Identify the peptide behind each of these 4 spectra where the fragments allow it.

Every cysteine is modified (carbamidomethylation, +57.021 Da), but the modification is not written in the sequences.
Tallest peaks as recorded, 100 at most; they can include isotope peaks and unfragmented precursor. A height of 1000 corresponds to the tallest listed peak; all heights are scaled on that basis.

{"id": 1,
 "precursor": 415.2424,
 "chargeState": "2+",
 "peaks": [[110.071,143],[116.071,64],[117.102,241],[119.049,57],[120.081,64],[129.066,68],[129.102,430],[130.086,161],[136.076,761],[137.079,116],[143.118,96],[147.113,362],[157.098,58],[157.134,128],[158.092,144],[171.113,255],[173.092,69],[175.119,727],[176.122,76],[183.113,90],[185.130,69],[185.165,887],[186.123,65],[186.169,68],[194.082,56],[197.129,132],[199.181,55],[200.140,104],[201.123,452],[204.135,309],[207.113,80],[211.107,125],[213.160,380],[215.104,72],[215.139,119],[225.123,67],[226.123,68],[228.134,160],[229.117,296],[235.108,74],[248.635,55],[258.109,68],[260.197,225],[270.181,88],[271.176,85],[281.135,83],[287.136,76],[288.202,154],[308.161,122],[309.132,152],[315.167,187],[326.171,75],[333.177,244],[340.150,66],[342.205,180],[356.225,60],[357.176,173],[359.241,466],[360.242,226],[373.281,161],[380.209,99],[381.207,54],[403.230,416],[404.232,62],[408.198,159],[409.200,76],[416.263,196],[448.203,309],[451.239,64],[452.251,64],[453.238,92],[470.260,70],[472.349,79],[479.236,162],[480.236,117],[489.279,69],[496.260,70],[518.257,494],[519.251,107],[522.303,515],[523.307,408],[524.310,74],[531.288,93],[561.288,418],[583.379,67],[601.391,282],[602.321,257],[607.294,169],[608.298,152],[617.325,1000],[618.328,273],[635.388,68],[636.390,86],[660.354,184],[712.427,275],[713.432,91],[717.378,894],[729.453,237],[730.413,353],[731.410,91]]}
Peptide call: VLVDVER (prob. 80%)
Matched peaks: 617.325 y5, 185.165 a2, 175.119 y1, 518.257 y4, 403.230 y3, 213.160 b2, 730.413 y6, 618.328 y5 isotope, 158.092 y1-NH3, 731.410 y6 isotope, 287.136 y2-NH3, 176.122 y1 isotope, 186.169 a2 isotope, 404.232 y3 isotope

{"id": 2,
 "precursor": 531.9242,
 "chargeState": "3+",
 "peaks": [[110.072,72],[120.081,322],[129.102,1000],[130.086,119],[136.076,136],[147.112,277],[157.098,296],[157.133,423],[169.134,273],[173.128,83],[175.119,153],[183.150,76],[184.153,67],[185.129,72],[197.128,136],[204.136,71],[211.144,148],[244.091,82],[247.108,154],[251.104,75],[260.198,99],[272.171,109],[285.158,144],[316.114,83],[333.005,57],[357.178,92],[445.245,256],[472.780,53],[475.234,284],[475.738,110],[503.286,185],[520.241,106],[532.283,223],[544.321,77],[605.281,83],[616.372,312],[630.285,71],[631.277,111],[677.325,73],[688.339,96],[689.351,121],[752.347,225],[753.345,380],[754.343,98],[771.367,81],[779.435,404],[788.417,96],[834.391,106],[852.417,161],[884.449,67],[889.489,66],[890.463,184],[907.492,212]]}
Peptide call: no peptide assigned

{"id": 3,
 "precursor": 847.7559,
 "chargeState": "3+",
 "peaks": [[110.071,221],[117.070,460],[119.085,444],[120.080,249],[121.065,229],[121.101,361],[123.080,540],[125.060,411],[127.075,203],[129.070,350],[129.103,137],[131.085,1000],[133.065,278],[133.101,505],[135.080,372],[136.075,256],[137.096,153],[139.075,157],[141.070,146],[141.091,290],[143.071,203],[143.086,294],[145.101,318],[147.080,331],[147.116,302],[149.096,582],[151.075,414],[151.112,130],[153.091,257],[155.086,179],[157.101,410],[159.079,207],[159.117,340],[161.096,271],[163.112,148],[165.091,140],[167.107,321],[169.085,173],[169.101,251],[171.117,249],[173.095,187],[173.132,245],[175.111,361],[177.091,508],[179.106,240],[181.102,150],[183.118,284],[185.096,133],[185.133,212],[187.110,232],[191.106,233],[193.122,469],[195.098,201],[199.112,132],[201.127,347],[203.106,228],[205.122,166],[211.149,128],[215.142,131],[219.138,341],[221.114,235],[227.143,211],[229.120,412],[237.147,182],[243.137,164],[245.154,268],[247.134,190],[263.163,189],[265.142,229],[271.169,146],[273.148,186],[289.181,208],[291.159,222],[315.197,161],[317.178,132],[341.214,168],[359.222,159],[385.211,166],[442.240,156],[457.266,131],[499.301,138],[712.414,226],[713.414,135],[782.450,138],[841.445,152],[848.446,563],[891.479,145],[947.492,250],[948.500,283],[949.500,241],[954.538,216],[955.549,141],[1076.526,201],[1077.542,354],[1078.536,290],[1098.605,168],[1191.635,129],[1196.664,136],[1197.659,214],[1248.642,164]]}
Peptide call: not identified

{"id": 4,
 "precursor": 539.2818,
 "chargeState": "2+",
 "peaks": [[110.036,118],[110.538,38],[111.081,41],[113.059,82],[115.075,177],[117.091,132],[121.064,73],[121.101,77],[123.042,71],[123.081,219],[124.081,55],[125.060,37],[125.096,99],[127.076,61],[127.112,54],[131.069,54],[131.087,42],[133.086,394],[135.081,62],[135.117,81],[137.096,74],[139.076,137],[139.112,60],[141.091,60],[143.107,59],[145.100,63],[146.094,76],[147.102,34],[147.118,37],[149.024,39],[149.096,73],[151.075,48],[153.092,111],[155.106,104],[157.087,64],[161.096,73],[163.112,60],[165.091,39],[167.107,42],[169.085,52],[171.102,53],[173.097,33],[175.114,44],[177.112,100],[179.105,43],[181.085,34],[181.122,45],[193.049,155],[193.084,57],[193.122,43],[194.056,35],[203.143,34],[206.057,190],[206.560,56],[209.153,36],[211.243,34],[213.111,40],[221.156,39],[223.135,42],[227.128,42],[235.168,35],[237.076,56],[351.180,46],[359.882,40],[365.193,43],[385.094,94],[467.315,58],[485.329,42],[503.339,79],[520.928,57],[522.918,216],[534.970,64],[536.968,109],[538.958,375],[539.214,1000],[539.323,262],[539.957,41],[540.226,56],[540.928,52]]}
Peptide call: no confident match

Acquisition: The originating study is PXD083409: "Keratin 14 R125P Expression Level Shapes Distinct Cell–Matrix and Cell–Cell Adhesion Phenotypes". The sample analysed here came from Homo sapiens. Digestion of the proteins employed trypsin. Acquisition was done on Q Exactive HF.